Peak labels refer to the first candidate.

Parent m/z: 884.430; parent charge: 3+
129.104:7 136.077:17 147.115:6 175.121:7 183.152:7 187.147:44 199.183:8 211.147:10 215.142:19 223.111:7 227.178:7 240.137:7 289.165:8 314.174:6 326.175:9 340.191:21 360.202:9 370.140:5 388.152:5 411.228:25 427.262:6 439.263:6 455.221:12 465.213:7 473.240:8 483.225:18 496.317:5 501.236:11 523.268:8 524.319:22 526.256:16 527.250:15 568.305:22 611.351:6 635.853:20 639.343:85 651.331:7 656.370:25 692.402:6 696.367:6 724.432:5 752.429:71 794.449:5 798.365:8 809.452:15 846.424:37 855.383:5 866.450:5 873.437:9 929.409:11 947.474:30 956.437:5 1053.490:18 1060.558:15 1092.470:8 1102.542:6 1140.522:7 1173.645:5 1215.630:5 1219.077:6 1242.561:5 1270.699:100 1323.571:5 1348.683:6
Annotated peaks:
- 187.15: a2
- 215.14: b2
- 1053.49: y9
- 136.08: Y immonium
- 527.25: y9(2+)
- 929.41: y17(2+)
- 360.20: y3-NH3
- 326.18: b3-H2O
- 129.10: y1-H2O
- 1140.52: y10
- 1348.68: b13
- 147.12: y1
- 1219.08: y22(2+)
- 794.45: b7
- 956.44: y8
- 855.38: y7
Sequences that fit:
1) TLESLLHPGLN(deam)GDYSPTEMSMMVK - 0.85
2) something unlisted - 0.15
Modified residues: deamidation on N11
Chemical formula: C114H183N27O39S3
Explained intensity: 20%
Cleavages seen: 8 of 23
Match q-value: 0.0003
Source protein: Metallophosphoesterase (RAK27_02250, A0AAW9JPI2)
Position in protein: 94-117
Taxon: Carnobacterium maltaromaticum
Measured neutral mass: 2650.268 Da
Order not shown by the fragments: T1-L2, E3-H7, P8-D13, E18-V23

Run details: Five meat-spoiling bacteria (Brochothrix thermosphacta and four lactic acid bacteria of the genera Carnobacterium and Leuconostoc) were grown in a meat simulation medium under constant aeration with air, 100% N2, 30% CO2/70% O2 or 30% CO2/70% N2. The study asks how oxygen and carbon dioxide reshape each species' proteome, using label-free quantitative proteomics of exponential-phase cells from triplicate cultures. The sample: material: bacterial cells; medium: meat simulation medium; time: exponential growth phase. Peptides were produced with trypsin as the protease. The instrument was Q Exactive HF-X, and the fragmentation method was HCD.